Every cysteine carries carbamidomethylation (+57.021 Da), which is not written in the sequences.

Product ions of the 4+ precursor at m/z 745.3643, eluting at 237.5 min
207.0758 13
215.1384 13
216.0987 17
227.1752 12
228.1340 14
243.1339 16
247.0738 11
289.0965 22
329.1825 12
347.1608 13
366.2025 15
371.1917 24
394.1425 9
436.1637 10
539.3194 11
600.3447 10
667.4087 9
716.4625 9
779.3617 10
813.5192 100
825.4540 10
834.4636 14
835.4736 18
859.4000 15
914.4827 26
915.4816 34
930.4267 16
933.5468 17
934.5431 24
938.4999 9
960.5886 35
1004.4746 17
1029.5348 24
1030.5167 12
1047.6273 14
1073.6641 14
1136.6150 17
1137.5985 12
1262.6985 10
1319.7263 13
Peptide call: IEQLCSGAAYCQFMDMLFPGSIALKK, 90%
Theoretical neutral mass: 2977.4210 Da
Precursor error: +2.4 ppm
Cleavages seen: 9 of 25
Protein: Microtubule-associated protein RP/EB family member 1 (MAPRE1, Q15691)
Protein's organism: Homo sapiens
Stretches of unproven order: I1-E2, L4-A8, Y10-M14, D15-M16, G20-K26
Fragment matches: a2 at 215.1384, int SGA at 216.0987, b2 at 243.1339, int GSIA at 329.1825, b3 at 371.1917, int FMD at 394.1425, int CQF at 436.1637, int PGSIAL at 539.3194, y7 at 716.4625, y8 at 813.5192, b8 at 859.4000, b9 at 930.4267, y9 at 960.5886, y10 at 1073.6641, y12 at 1319.7263

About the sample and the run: Taxonomy: Homo sapiens. Cleaved with trypsin. The fragmentation method was HCD.